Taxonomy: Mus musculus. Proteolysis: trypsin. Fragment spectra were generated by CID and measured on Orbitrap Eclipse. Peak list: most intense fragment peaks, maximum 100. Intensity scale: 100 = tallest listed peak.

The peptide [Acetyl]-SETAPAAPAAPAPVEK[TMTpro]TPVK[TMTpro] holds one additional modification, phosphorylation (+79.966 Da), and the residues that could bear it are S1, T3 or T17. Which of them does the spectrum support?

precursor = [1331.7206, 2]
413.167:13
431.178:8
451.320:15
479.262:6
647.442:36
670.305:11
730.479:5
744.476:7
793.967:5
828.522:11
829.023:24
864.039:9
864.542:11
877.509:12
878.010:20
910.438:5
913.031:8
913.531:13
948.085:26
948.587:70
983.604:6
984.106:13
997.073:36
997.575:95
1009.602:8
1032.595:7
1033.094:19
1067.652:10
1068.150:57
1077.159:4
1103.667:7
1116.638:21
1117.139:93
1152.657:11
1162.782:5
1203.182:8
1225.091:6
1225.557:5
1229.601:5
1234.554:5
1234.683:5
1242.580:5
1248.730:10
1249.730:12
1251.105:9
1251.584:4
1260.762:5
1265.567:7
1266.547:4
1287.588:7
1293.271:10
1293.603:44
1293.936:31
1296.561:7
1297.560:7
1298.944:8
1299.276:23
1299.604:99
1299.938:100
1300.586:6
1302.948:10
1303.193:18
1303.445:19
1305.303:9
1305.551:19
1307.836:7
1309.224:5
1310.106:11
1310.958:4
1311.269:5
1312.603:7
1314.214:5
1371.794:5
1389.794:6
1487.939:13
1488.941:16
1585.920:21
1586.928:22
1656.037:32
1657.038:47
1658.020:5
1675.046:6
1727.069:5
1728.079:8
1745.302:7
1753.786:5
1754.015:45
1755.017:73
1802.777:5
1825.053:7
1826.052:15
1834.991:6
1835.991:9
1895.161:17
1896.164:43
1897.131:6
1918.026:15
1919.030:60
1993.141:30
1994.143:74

The ion evidence from y_13 2+ at 997.073, y_10 at 1754.015 and y_13 at 1993.141 matches a modified T17 and not a modification on T3. y_13 2+ at 997.073, y_10 at 1754.015 and y_13 at 1993.141 will fit T17 but will not fit S1. Site assignment: T17 ([Acetyl]-SETAPAAPAAPAPVEK[TMTpro]T[Phospho]PVK[TMTpro]).

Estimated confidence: 99%
Marked peaks: y_10 isotope = 1755.02, y_10-H3PO4 isotope = 1657.04, y_10 = 1754.02, y_13 2+ = 997.07, y_3 = 647.44, y_10-H3PO4 = 1656.04, y_13 = 1993.14, y_13-H3PO4 2+ = 948.09, y_8 isotope = 1586.93, y_16 2+ = 1116.64, y_8 = 1585.92, y_10 2+ isotope = 878.01, y_13-H3PO4 = 1895.16, y_8-H3PO4 isotope = 1488.94, y_1 = 451.32, y_11 isotope = 1826.05, b_17-H3PO4 = 1918.03, y_11 2+ isotope = 913.53, y_8-H3PO4 = 1487.94, b_4-H2O = 413.17, y_14-H3PO4 2+ isotope = 984.11, y_10 2+ = 877.51, y_10-H3PO4 2+ = 828.52, y_11-H3PO4 2+ isotope = 864.54, b_7 = 670.31, y_16-H3PO4 2+ = 1067.65, y_11-H3PO4 2+ = 864.04, b_16 isotope = 1835.99, y_11 2+ = 913.03, b_4 = 431.18, y_11-H3PO4 isotope = 1728.08, y_11 = 1825.05, y_14 2+ = 1032.60, y_6 = 1389.79, b_16 = 1834.99, y_14-H3PO4 2+ = 983.60, int PAAPAA = 479.26, y_5 = 1260.76, y_4-H3PO4 = 730.48, y_11-H3PO4 = 1727.07, y_6-H2O = 1371.79, y_5-H3PO4 = 1162.78